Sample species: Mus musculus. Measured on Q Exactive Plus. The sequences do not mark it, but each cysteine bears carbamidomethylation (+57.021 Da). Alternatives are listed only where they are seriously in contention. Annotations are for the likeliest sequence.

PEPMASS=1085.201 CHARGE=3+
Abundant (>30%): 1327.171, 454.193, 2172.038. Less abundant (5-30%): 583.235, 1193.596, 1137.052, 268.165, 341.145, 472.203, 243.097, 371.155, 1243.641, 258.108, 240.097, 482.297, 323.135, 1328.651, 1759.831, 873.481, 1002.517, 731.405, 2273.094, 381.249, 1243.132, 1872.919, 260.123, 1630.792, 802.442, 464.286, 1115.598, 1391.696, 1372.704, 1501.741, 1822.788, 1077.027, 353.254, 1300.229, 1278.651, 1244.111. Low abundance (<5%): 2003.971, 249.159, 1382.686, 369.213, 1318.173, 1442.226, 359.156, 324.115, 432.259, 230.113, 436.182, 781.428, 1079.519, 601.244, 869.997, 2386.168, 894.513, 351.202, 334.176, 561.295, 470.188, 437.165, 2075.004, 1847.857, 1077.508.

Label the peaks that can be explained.
230.11,internal QT
240.10,internal EQ-H2O
243.10,b2
258.11,internal EQ
268.17,internal PAV
341.15,internal EQT-H2O
359.16,internal EQT
371.16,b3
381.25,internal PAVI
432.26,y3
454.19,b4-H2O
472.20,b4
482.30,internal PAVIT
561.30,y4
583.24,b5-H2O
601.24,b5
731.41,y6
802.44,y7
873.48,y8
1002.52,y9
1077.51,y19-H2O(2+)
1079.52,prec-NH3(3+)
1115.60,y10
1137.05,y20(2+)
1193.60,y21(2+)
1243.13,y22(2+)
1243.64,y22(2+) isotope
1278.65,y23(2+)
1318.17,y24-H2O(2+)
1327.17,y24(2+)
1372.70,y12
1382.69,y25-H2O(2+)
1391.70,y25(2+)
1442.23,y26(2+)
1501.74,y13
1630.79,y14
1759.83,y15
1872.92,y16
2003.97,y17
2075.00,y18
2172.04,y19
2273.09,y20
2386.17,y21

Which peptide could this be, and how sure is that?
- [Acetyl]-AEQTEPAVITPAMLEEEEQLEAAGLEKER, 0.99

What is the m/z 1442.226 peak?
m/z 1442.226 corresponds to y26(2+), i.e. the last 26 residues (TEPAVITPAMLEEEEQLEAAGLEKER), charge 2+.